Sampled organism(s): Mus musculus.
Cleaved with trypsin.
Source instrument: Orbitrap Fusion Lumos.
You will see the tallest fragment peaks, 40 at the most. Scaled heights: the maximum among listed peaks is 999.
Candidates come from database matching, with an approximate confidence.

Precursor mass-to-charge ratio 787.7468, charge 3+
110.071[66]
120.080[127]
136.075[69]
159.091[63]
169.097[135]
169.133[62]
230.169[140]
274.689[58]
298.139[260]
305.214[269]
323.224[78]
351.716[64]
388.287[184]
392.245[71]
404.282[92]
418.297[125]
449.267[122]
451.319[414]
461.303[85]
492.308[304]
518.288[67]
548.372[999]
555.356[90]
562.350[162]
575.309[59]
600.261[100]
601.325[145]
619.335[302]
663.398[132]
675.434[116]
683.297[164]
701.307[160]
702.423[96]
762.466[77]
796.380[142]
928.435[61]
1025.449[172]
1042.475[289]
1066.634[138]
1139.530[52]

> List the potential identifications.
[+304.2071]-SGC[+47.9847]TINNPAEFIVDPK[+304.2071]
How sure: 90%
Also possible: none

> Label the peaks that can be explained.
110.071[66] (none)
120.080[127] (immonium F)
136.075[69] (none)
159.091[63] (none)
169.097[135] (int. PA)
169.133[62] (none)
230.169[140] (none)
274.689[58] (y_2^2)
298.139[260] (int. PAE)
305.214[269] (intact tag)
323.224[78] (none)
351.716[64] (none)
388.287[184] (none)
392.245[71] (b_1)
404.282[92] (none)
418.297[125] (none)
449.267[122] (b_2)
451.319[414] (y_1)
461.303[85] (none)
492.308[304] (none)
518.288[67] (none)
548.372[999] (y_2)
555.356[90] (none)
562.350[162] (none)
575.309[59] (none)
600.261[100] (b_3)
601.325[145] (none)
619.335[302] (none)
663.398[132] (y_3)
675.434[116] (none)
683.297[164] (b_4-H2O)
701.307[160] (b_4)
702.423[96] (none)
762.466[77] (y_4)
796.380[142] (b_5-H2O)
928.435[61] (b_6)
1025.449[172] (b_7-NH3)
1042.475[289] (b_7)
1066.634[138] (none)
1139.530[52] (b_8)

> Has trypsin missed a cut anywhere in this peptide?
Missed sites: 0.

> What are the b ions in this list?
b1, b2, b3, b4, b6, b7 and b8.